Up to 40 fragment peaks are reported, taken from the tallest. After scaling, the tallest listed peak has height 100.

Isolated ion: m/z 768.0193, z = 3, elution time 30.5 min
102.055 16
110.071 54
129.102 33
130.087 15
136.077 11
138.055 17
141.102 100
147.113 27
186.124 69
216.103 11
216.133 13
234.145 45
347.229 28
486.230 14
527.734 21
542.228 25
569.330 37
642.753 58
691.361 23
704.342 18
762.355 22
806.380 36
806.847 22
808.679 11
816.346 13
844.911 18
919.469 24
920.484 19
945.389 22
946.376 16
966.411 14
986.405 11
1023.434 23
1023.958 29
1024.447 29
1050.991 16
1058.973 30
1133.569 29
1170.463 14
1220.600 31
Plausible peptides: {"K[+57.0215]ANDESNEHSDVIDSQELSK": "toss-up", "[+57.0215]-KANDESNEHSDVIDSQELSK": "long shot"}
Too few site-determining ions to place the modification firmly.
Protein's organism: Homo sapiens; Measured neutral mass: 2301.036 Da
Fragment assignments, taking the likeliest candidate:
| m/z | ion |
|---|---|
| 147.11 | y1 |
| 234.15 | y2 |
| 347.23 | y3 |
| 691.36 | y6 |
| 806.38 | y7 |
| 919.47 | y8 |
| 1133.57 | y10 |
| 1220.60 | y11 |
| 966.41 | y17++ |
| 1023.43 | y18++ |
| 1058.97 | y19++ |
| 486.23 | b4 |
| 816.35 | b7 |
| 945.39 | b8 |
| 642.75 | b11++ |
| 129.10 | y1-H2O |
| 130.09 | y1-NH3 |
| 216.13 | y2-H2O |
| 762.36 | parent-NH3+++ |
| 102.06 | E immonium |
| 110.07 | H immonium |

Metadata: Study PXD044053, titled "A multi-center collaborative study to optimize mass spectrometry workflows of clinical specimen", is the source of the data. Sampled organism(s): Homo sapiens. Digestion enzyme: trypsin. Fragmentation used: HCD.